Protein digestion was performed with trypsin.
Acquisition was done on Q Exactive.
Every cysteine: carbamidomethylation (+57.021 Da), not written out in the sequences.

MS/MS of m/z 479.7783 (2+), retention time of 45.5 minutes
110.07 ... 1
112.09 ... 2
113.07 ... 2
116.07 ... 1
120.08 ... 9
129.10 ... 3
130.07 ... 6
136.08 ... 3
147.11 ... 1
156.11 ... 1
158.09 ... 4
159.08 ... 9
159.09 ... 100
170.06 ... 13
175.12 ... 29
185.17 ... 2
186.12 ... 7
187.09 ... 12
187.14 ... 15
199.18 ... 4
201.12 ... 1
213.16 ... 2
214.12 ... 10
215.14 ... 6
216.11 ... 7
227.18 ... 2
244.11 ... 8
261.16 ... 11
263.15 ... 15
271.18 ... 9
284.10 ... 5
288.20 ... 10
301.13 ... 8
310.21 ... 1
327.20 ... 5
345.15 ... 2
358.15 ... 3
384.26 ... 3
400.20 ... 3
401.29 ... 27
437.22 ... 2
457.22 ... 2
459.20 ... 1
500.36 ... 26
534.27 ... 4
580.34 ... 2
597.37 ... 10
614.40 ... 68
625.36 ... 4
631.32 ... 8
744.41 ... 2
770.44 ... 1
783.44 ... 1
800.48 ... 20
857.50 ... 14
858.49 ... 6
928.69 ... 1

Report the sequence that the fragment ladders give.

Precursor neutral mass is 957.542 Da (m/z 479.7783, charge state 2+).

Stepping through the y ions from the C-terminus, beginning from water plus a proton (19.018):
y1 175.12: +156.10 = R
y2 288.20: +113.08 = L/I
y3 401.29: +113.09 = L/I
y4 500.36: +99.07 = V
y5 614.40: +114.04 = N
y6 800.48: +186.08 = W
y7 857.50: +57.02 = G
End of the y ladder to MH+: 101.05 = T

b series, read from the N-terminus, starting from a proton (1.007):
b2 159.08: +158.07 = tentatively A + S, or G + T, order unknown
b3 345.15: +186.07 = W
b4 459.20: +114.05 = N

Peptide match TGWNVIIR; calc. mass 957.540 Da. These steps cannot tell L from I.

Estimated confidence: 99%
Interpreted peaks: 112.09 immonium R-17, 158.09 y1-17, 159.08 b2, 159.09 immonium W, 175.12 y1, 185.17 internal VI-28, 186.12 internal NV-28, 199.18 internal II-28, 213.16 internal VI, 214.12 internal NV, 216.11 internal GW-28, 227.18 internal II, 244.11 internal GW, 271.18 y2-17, 288.20 y2, 301.13 internal WN, 327.20 internal NVI, 345.15 b3, 358.15 internal GWN, 384.26 y3-17, 400.20 internal WNV, 401.29 y3, 457.22 internal GWNV, 459.20 b4, 500.36 y4, 597.37 y5-17, 614.40 y5, 800.48 y6, 857.50 y7